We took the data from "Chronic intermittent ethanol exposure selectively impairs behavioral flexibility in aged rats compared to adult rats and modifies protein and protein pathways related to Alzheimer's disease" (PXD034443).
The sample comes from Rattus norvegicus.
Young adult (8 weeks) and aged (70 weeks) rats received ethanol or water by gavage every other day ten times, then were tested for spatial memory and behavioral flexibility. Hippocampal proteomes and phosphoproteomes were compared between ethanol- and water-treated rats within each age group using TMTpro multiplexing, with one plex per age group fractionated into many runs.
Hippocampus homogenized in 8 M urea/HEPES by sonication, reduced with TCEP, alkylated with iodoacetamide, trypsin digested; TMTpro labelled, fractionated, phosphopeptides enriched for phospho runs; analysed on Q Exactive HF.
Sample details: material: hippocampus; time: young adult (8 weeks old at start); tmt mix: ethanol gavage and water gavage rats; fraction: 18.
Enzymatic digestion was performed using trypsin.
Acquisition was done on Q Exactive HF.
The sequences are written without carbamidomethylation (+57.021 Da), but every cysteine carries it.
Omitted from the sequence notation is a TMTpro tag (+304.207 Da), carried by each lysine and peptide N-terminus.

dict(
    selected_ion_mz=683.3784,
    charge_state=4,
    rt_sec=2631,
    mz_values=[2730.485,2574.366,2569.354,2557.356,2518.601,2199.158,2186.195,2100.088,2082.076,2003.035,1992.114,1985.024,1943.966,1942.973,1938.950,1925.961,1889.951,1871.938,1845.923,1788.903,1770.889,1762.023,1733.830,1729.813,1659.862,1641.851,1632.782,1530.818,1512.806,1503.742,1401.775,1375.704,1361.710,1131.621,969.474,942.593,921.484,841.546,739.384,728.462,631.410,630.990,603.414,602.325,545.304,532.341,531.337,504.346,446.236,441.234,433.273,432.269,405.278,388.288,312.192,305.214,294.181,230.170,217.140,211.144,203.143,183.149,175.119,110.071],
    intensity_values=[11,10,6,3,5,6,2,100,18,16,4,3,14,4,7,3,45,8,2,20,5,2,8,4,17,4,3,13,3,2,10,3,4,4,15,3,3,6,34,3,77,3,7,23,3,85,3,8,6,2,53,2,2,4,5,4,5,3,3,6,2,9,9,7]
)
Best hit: QVVPLTEEEKTEHGVAAER - 99%
Modified residues: only the fixed ones | Calculated monoisotopic mass: 2729.4845 Da | Intensity explained: 86% | Bonds covered: 15 of 18 | Stretches of unproven order: T11-E12, A16-E18
Peaks accounted for: 175.119 = y1+ +R, 446.236 = y4+ +AAE, 545.304 = y5+ +V, 602.325 = y6+ +G, 739.384 = y7+ +H, 969.474 = y9+ +TE, 1401.775 = y10+ +K, 1530.818 = y11+ +E, 1659.862 = y12+ +E, 1788.903 = y13+ +E, 1889.951 = y14+ +T, 2003.035 = y15+ +L, 2100.088 = y16+ +P, 2199.158 = y17+ +V, 433.273 = b1+ +Q, 532.341 = b2+ +V, 631.410 = b3+ +V, 728.462 = b4+ +P, 841.546 = b5+ +L, 942.593 = b6+ +T, 1762.023 = b10+, 1992.114 = b12+ +TE, 2186.195 = b14+ +HG, 1512.806 = y11-H2O+, 1641.851 = y12-H2O+, 1770.889 = y13-H2O+, 1871.938 = y14-H2O+, 1985.024 = y15-H2O+, 2082.076 = y16-H2O+, 405.278 = a1+, 504.346 = a2+, 603.414 = a3+, 2730.485 = prec+, 183.149 = PL-CO internal, 211.144 = PL internal, 294.181 = PLT-H2O internal, 312.192 = PLT internal, 441.234 = PLTE internal, 110.071 = imm H, 305.214 = intact tag